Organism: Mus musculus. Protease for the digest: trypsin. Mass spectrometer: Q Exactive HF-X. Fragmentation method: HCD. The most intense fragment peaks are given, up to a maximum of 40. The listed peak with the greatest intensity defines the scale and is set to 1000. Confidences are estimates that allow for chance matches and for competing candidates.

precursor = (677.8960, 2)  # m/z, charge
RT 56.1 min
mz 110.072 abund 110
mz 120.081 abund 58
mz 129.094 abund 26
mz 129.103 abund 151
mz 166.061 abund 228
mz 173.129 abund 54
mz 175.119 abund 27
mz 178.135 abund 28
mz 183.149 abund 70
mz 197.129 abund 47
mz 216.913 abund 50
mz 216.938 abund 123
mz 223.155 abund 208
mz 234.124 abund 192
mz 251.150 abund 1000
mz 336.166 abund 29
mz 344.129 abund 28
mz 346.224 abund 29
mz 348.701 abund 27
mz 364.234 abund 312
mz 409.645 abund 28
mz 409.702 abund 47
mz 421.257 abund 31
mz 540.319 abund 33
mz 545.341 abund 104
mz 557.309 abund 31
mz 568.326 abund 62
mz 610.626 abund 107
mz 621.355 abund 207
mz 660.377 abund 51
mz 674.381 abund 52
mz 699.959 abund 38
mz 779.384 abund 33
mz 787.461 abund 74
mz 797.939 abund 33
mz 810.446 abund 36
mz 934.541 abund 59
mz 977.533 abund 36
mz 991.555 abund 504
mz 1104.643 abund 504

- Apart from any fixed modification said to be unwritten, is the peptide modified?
  No, nothing to report.

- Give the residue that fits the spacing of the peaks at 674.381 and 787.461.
  The two peaks differ by 113.080; this matches leucine or isoleucine (L/I), residue mass 113.084.

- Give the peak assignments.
  545.341: y4; 674.381: y5 +E; 787.461: y6 +I; 934.541: y7 +F; 991.555: y8 +G; 1104.643: y9 +L; 621.355: y10^2+ +H; 251.150: b2 +LH; 364.234: b3 +L; 421.257: b4 +G; 568.326: b5 +F; 810.446: b7 +IE; 540.319: b9^2+ +IR; 129.103: y1-18; 346.224: b3-18; 223.155: a2; 110.072: imm H; 120.081: imm F

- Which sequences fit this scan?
  LHLGFIEIREK
Confidence: 99%